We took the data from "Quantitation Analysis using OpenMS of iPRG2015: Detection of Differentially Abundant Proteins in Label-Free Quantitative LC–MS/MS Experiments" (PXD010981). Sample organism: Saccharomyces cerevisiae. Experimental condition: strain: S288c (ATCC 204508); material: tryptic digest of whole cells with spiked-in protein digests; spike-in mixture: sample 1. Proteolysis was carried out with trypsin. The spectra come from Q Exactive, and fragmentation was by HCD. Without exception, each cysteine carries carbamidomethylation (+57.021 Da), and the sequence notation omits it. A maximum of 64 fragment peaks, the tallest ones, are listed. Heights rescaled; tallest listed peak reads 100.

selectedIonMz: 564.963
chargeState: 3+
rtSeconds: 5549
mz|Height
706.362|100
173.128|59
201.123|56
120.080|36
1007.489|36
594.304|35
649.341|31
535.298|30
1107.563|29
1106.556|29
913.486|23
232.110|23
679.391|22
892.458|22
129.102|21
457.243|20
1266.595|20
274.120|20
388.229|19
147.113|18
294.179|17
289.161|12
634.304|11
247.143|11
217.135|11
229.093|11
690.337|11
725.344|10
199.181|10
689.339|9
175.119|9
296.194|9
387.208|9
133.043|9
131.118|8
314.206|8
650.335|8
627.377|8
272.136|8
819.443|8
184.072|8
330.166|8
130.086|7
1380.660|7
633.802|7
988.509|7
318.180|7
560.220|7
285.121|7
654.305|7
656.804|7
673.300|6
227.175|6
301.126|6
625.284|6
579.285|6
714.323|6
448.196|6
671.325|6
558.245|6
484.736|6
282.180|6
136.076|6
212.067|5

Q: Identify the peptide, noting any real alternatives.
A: ISILCVDNAIHYFK - secure

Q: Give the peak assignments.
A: a2 = 173.128 | b2 = 201.123 | Imm-F = 120.080 | y8 = 1007.489 | y4 = 594.304 | y9 isotope = 1107.563 | y9 = 1106.556 | y7 = 892.458 | y1-H2O = 129.102 | y3 = 457.243 | y10 = 1266.595 | internal-LC = 274.120 | y1 = 147.113 | y2 = 294.179 | y10^2+ isotope = 634.304 | y11^2+ = 690.337 | internal-IL-CO = 199.181 | b3-H2O = 296.194 | internal-ILC = 387.208 | Imm-C(cam) = 133.043 | b3 = 314.206 | y1-NH3 = 130.086 | y10^2+ = 633.802 | internal-IL = 227.175 | internal-HY = 301.126 | y10-NH3^2+ = 625.284 | internal-HYF = 448.196 | Imm-Y = 136.076

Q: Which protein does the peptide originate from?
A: Protein transport protein SEC24 (SEC24, P40482), residues 345 to 358.

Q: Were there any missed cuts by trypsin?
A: None were missed.

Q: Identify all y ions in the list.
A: y1, y2, y3, y4, y7, y8, y9, y10 and y11.

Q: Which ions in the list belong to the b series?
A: b2 and b3.